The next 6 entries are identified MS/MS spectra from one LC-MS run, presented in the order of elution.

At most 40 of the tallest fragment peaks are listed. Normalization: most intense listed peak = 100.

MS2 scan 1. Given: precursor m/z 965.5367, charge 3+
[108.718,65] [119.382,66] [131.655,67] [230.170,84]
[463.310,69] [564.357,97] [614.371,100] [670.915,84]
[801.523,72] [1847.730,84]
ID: [TMT6plex]-DVK[TMT6plex]PVTEIQQNGSDFTITSK[TMT6plex] (good, 90%)
Elemental formula: C119[13C]12H215N28[15N]3O41; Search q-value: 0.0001; From protein: Fatty acid-binding protein 10-A, liver basic (fabp10a, Q9I8L5); Position in protein: 34-53
Peak annotations:
* 230.170 = tag ion
* 463.310 = y2
* 564.357 = y3
* 614.371 = b7 2+
* 670.915 = b8 2+
* 801.523 = b3

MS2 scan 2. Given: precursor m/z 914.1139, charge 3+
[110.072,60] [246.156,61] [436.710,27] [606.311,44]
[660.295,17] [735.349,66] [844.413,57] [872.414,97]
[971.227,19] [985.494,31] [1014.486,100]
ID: [TMT6plex]-FNDEHIPDSPFVVPVASPSDDAR (good, 90%)
Elemental formula: C119[13C]4H183N30[15N]O40; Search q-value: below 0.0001; From protein: Filamin-A isoform X1 (flna, A0A8M3AYA1); Position in protein: 2217-2239
Peak annotations:
* 110.072 = immonium H
* 246.156 = y2
* 436.710 = b5 2+
* 606.311 = b3
* 660.295 = y6
* 735.349 = b4
* 844.413 = a5
* 872.414 = b5
* 985.494 = b6
* 1014.486 = y10

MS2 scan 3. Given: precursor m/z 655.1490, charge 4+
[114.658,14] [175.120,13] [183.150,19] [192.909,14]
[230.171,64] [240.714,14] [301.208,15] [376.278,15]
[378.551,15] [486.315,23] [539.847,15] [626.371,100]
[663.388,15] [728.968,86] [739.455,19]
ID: [TMT6plex]-APLDIPIPDPVK[TMT6plex]EELK[TMT6plex]R (good, 90%)
Elemental formula: C112[13C]12H208N25[15N]3O32; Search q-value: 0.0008; From protein: Proteasome activator complex subunit 1 (psme1, Q9PTH5); Position in protein: 58-74
Peak annotations:
* 175.120 = y1
* 230.171 = tag ion
* 301.208 = b1
* 486.315 = y8 3+
* 626.371 = b4
* 728.968 = y8 2+
* 739.455 = b5

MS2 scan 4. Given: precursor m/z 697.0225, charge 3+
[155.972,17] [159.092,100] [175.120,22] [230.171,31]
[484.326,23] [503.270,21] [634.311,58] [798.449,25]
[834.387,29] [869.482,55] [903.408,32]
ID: [TMT6plex]-DASMAESWLAGQEPLVR (good, 90%)
Elemental formula: C88[13C]4H146N23[15N]O29S; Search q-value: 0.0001; From protein: Spectrin beta chain (sptbn2, A0AB32TRJ9); Position in protein: 2033-2049
Peak annotations:
* 159.092 = immonium W
* 175.120 = y1
* 230.171 = tag ion
* 484.326 = y4
* 503.270 = b3
* 634.311 = b4
* 798.449 = y7
* 834.387 = b6
* 869.482 = y8
* 903.408 = b7-H2O

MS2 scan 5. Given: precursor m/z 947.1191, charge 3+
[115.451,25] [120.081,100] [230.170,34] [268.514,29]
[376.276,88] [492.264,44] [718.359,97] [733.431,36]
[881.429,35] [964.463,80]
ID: [TMT6plex]-DFPEYTFAIADEEDYADELK[TMT6plex] (good, 90%)
Elemental formula: C124[13C]8H189N23[15N]2O44; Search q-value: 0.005; From protein: Protein disulfide-isomerase A4 (pdia4, Q1ECX9); Position in protein: 441-460
Peak annotations:
* 120.081 = immonium F
* 230.170 = tag ion
* 376.276 = y1
* 492.264 = b2
* 718.359 = b4
* 733.431 = y4
* 881.429 = b5
* 964.463 = b6-H2O

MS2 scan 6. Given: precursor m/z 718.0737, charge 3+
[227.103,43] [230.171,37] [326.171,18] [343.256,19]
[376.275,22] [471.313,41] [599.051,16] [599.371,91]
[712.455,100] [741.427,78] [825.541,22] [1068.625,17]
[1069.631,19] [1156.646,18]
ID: [TMT6plex]-IQQLLQDLTEPEVLAGR (good, 90%)
Elemental formula: C92[13C]4H163N24[15N]O30; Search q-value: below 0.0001; From protein: RAB7A-interacting MON1-CCZ1 complex subunit 1 (rimoc1, A8Y5U1); Position in protein: 94-110
Peak annotations:
* 227.103 = int(EP)
* 230.171 = tag ion
* 326.171 = int(PEV)
* 343.256 = b1
* 471.313 = b2
* 599.371 = b3
* 712.455 = b4
* 741.427 = y7
* 825.541 = b5
* 1068.625 = b7
* 1069.631 = b7 13C

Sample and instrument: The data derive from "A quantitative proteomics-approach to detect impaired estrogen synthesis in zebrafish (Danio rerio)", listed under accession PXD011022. Derived from Danio rerio. Recorded for this sample: material: testis; time: 21 days exposure. Digest: trypsin. What were the spectra measured on? Q Exactive.